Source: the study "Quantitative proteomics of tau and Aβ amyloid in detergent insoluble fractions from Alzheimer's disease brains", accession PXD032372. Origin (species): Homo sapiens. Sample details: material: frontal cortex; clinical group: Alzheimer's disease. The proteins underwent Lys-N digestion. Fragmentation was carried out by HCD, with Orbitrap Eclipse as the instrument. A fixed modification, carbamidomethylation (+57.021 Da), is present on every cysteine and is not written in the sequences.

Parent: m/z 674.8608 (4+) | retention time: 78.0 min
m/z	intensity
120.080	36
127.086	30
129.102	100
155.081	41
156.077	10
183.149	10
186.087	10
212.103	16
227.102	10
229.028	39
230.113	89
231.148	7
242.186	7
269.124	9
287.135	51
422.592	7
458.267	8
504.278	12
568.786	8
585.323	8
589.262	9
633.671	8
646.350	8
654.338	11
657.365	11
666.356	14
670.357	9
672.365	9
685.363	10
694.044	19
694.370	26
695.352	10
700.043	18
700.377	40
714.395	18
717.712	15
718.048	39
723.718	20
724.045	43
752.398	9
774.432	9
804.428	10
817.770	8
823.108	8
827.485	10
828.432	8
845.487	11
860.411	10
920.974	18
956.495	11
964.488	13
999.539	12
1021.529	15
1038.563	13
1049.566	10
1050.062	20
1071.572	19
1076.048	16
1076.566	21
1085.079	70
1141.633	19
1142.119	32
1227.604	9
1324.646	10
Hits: {"KIFDAAKAPIQWEERNVTAIQGPGG": "strong"}
PTMs: none | Formula: C121H190N34O36 | Theoretical neutral mass: 2695.4082 Da | Precursor error: +2.2 ppm | Share of listed intensity explained: 39% | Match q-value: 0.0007 | Organism: Homo sapiens
Ion assignments: y3 at 230.113, y4 at 287.135, b2 at 242.186, b4 at 504.278, b6 at 646.350, b8 at 845.487, b17+++ at 666.356, b18++ at 1049.566, b18+++ at 700.043, b19++ at 1085.079, b19+++ at 723.718, b22+++ at 823.108, y3-H2O at 212.103, y4-H2O at 269.124, b8-H2O at 827.485, b19-NH3++ at 1076.566, prec-H2O++++ at 670.357, F immonium at 120.080, b18+++ M+1 at 700.377, b18++ M+1 at 1050.062